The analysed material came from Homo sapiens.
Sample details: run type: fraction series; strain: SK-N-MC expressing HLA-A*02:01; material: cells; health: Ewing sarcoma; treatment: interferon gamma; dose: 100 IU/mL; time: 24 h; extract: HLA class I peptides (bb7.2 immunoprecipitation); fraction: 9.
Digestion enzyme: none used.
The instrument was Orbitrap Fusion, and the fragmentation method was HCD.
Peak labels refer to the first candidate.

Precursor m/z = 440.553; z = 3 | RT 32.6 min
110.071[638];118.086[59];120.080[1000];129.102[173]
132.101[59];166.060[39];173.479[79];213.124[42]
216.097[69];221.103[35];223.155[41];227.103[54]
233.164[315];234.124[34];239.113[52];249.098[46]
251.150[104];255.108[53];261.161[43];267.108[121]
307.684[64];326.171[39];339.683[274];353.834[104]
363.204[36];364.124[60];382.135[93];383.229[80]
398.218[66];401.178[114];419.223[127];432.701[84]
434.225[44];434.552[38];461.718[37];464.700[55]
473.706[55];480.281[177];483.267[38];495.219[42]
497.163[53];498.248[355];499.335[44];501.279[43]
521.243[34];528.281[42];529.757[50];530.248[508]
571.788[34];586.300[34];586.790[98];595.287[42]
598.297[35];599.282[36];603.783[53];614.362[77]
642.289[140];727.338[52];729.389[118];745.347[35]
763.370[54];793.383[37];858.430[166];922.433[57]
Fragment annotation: {"110.071": "imm. H", "120.080": "imm. F", "132.101": "y1", "223.155": "int(LH-CO)", "233.164": "a2", "239.113": "int(HE-CO)", "249.098": "int(HE-H2O)", "251.150": "int(LH)", "261.161": "b2", "267.108": "int(HE)", "307.684": "y5-CH4SO 2+", "339.683": "y5 2+", "353.834": "y8 3+", "364.124": "int(HED-H2O)", "382.135": "int(HED)", "398.218": "b3", "434.552": "prec-H2O 3+", "461.718": "y7 2+", "495.219": "int(LHED)", "497.163": "int(HEDD)", "498.248": "y8-CH4SO 2+", "499.335": "y4-CH4SO", "521.243": "y8-H2O 2+", "530.248": "y8 2+", "586.790": "y9 2+", "614.362": "y5-CH4SO", "642.289": "b5", "729.389": "y6-CH4SO", "793.383": "y6", "858.430": "y7-CH4SO", "922.433": "y7"}
Possible peptides:
1) FLHEDDRM[Oxidation]KL, 0.99
Modifications: oxidation on M8 | Calculated mass: 1318.6340 Da | Backbone bonds with an ion: 6 of 9 | Source protein: Nuclear receptor-binding protein 2 (NRBP2, Q9NSY0) | Protein's organism: Homo sapiens | Neutral mass: 1318.637 Da | Residues the ladder does not order: D6-K9